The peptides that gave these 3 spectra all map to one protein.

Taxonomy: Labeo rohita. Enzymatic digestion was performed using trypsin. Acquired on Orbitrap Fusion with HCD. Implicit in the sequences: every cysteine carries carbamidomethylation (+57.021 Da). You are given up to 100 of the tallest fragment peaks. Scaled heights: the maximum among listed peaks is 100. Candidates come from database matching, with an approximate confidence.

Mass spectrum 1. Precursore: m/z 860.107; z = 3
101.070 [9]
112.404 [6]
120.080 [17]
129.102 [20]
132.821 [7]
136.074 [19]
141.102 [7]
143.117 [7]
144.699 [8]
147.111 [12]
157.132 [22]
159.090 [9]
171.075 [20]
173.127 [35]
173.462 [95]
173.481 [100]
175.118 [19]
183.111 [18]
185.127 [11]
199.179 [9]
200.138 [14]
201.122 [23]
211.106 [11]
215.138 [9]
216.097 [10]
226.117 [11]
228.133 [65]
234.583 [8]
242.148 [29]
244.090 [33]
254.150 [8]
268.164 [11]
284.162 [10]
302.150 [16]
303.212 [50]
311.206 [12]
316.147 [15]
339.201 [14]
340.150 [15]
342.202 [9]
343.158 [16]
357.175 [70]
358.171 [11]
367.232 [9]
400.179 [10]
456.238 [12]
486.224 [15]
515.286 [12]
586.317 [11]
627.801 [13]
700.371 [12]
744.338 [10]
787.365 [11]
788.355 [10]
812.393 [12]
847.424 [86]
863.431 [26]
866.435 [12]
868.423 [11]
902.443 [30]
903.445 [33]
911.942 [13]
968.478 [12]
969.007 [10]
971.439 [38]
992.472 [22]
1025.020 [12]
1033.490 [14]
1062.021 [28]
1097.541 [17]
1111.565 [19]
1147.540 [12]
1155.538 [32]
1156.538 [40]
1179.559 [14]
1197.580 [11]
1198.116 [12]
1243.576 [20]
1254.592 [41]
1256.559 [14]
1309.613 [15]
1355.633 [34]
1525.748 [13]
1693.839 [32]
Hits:
1) INEVGMLQPAGITVYEYNAPDKR - 99%
Ions assigned: imm. Q (101.070) | imm. Y (136.074) | internal-TV-CO (173.127) | y1 (175.118) | internal-TV-H2O (183.111) | a2 (200.138) | internal-TV (201.122) | b2-NH3 (211.106) | internal-IT (215.138) | internal-NE-CO (216.097) | internal-QP (226.117) | b2 (228.133) | internal-LQ (242.148) | internal-NE (244.090) | internal-GML (302.150) | y2 (303.212) | internal-LQP (339.201) | b3-NH3 (340.150) | internal-NEV (343.158) | b3 (357.175) | internal-NEVG (400.179) | b4 (456.238) | y4 (515.286) | y5 (586.317) | y10++ (627.801) | y6 (700.371) | y15++ (847.424) | y7 (863.431) | b8-NH3 (868.423) | y16-H2O++ (902.443) | y8 (992.472) | y18-NH3++ (1025.020) | y19++ (1062.021) | y20++ (1111.565) | y9 (1155.538) | y9 iso1 (1156.538) | y10 (1254.592) | y11 (1355.633) | y13 (1525.748) | y15 (1693.839)

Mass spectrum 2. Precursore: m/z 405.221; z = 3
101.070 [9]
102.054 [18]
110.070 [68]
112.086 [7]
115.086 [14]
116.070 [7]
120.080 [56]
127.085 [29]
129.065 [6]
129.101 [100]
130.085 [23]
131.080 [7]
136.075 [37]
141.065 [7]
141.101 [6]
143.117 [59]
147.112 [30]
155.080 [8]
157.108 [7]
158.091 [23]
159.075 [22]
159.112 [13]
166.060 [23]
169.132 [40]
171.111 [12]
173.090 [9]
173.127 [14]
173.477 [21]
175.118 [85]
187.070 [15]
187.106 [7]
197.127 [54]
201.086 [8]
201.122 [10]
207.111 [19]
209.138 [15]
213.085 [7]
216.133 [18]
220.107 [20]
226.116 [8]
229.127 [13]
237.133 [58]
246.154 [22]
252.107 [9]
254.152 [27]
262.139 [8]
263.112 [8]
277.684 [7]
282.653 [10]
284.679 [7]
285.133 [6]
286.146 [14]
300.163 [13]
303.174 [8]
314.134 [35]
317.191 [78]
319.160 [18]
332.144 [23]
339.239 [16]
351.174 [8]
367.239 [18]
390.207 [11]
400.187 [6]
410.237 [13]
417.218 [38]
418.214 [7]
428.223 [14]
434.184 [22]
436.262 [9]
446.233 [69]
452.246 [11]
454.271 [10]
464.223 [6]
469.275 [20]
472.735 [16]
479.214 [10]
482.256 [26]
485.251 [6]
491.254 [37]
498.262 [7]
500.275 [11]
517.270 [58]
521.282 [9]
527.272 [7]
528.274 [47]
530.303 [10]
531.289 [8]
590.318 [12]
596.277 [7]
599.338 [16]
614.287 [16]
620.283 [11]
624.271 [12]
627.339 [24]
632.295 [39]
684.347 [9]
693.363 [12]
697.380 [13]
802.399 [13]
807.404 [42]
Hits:
1) AVVHNYINQR - 99%
Ions assigned: imm. Q (101.070) | imm. H (110.070) | imm. R-NH3 (112.086) | imm. Y (136.075) | a2 (143.117) | y1-H2O (157.108) | y1-NH3 (158.091) | b2 (171.111) | y1 (175.118) | y2-NH3 (286.146) | y2 (303.174) | internal-VHN (351.174) | b7-H2O++ (390.207) | y3-NH3 (400.187) | y3 (417.218) | y7-NH3++ (464.223) | y7++ (472.735) | b5 (521.282) | y4 (530.303) | b6 (684.347) | y5 (693.363) | y6 (807.404)

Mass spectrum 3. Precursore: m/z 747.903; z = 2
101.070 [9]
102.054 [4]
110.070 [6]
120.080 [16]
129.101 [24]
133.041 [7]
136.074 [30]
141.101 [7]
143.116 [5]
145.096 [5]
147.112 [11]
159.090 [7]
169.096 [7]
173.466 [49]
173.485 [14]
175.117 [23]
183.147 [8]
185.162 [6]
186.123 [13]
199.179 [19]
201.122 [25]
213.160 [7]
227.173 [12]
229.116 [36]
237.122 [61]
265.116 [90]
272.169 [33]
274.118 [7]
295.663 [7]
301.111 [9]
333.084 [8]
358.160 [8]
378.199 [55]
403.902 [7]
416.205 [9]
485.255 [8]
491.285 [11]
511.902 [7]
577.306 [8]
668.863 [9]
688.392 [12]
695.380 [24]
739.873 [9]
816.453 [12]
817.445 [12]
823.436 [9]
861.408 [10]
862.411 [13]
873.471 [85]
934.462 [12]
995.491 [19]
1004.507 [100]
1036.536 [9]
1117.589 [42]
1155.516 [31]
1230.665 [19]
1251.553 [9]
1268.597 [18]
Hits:
1) TYLIMGQTTTLPR - 99%
Ions assigned: imm. Q (101.070) | imm. Y (136.074) | y1 (175.117) | internal-LI-CO (199.179) | internal-LI (227.173) | a2 (237.122) | b2 (265.116) | y2 (272.169) | b3 (378.199) | b4 (491.285) | y6 (688.392) | y7 (816.453) | y8 (873.471) | y9 (1004.507) | y10 (1117.589) | y11 (1230.665)
Probable second peptide in the scan: VEICGDQPLFYR (2+), giving b2 (229.116) | y5 (695.380) | y6 (823.436) | y8 (995.491) | y9 (1155.516) | y10 (1268.597)

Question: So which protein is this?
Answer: Complement C3-like protein (ROHU_021248, A0A498MZG2).